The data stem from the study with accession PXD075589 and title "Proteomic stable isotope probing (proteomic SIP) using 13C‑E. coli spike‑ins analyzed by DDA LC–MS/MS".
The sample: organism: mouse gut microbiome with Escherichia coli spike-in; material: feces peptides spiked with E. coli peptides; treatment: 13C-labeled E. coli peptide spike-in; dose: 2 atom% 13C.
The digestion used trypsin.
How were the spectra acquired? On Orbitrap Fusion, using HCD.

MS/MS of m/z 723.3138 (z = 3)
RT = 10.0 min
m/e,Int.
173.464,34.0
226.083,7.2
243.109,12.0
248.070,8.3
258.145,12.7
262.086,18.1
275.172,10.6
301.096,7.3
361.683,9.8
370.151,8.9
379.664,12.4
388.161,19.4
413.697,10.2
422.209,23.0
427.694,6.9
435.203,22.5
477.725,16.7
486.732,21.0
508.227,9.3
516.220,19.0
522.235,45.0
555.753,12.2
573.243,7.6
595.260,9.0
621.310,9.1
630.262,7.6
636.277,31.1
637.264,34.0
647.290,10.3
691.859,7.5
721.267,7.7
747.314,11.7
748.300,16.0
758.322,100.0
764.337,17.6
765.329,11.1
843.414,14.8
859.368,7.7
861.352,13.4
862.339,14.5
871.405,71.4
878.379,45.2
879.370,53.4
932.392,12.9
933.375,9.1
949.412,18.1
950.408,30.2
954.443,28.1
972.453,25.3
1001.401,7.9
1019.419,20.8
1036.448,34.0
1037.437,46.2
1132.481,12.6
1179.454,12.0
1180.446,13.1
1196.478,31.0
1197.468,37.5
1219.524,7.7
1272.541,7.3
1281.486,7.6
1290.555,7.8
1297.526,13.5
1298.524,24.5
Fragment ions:
* 275.172 = y2
* 435.203 = y3
* 522.235 = y4
* 636.277 = y5
* 764.337 = y6
* 878.379 = y7
* 949.412 = y8
* 1036.448 = y9
* 1196.478 = y10
* 1297.526 = y11
* 388.161 = b3
* 516.220 = b4
* 573.243 = b5
* 630.262 = b6
* 758.322 = b7
* 379.664 = b7 2+
* 871.405 = b8
* 972.453 = b9
* 486.732 = b9 2+
* 1132.481 = b10
* 1219.524 = b11
* 1290.555 = b12
* 258.145 = y2-NH3
* 747.314 = y6-NH3
* 861.352 = y7-NH3
* 932.392 = y8-NH3
* 1019.419 = y9-NH3
* 1179.454 = y10-NH3
* 950.408 = y17-H2O 2+
* 370.151 = b3-H2O
* 427.694 = b8-NH3 2+
* 954.443 = b9-H2O
* 477.725 = b9-H2O 2+
* 1272.541 = b12-H2O
* 637.264 = b12-NH3 2+
* 843.414 = a8
* 243.109 = internal NQ
* 248.070 = internal C(+57.02)S
* 262.086 = internal TC(+57.02)
Suggested sequence: YSHQGGQITC(+57.02)SANQNSC(+57.02)QK
Certainty: 0.99
Other candidates: nothing close
Modified residues: carbamidomethylation on C10 and carbamidomethylation on C17; Formula: C85H134N30O33S2; Share of listed intensity explained: 68%; Backbone bonds with an ion: 15 of 18; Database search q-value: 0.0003; Residues the ladder does not order: Y1-H3, Q18-K19